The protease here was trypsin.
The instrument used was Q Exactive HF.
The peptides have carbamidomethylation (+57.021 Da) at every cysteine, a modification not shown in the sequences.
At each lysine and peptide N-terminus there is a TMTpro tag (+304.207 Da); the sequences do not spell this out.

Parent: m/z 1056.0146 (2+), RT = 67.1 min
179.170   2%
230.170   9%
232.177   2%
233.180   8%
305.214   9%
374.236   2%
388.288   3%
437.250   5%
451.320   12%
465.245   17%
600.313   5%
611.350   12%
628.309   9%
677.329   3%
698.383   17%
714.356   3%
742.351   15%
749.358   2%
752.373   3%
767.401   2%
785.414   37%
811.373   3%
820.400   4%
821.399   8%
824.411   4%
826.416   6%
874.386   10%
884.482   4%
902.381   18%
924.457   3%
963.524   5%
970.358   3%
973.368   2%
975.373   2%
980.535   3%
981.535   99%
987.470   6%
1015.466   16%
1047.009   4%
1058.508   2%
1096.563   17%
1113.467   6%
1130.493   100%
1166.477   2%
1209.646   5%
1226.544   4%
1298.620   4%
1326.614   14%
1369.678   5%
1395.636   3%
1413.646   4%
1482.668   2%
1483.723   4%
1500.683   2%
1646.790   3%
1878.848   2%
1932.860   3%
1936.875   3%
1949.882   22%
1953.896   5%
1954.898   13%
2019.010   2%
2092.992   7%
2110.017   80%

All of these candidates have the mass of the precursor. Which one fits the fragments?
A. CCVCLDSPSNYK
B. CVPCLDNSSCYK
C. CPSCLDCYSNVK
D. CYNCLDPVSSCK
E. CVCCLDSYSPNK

D, that is, CYNCLDPVSSCK. In terms of matched b and y ions, the counts are 3 for A, 4 for B, 3 for C, 20 for D and 3 for E.

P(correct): 99%
Peaks accounted for: 451.320 (y(1)); 611.350 (y(2)); 698.383 (y(3)); 785.414 (y(4)); 884.482 (y(5)); 981.535 (y(6)); 1096.563 (y(7)); 1209.646 (y(8)); 1369.678 (y(9)); 1483.723 (y(10)); 1646.790 (y(11)); 465.245 (b(1)); 628.309 (b(2)); 742.351 (b(3)); 902.381 (b(4)); 1015.466 (b(5)); 1130.493 (b(6)); 1326.614 (b(8)); 1413.646 (b(9)); 1500.683 (b(10)); 767.401 (y(4)-H2O); 963.524 (y(6)-H2O); 1113.467 (b(6)-NH3); 1395.636 (b(9)-H2O); 1482.668 (b(10)-H2O); 437.250 (a(1)); 600.313 (a(2)); 714.356 (a(3)); 874.386 (a(4)); 987.470 (a(5)); 1298.620 (a(8)); 1047.009 (p-H2O 2+); 305.214 (tag ion)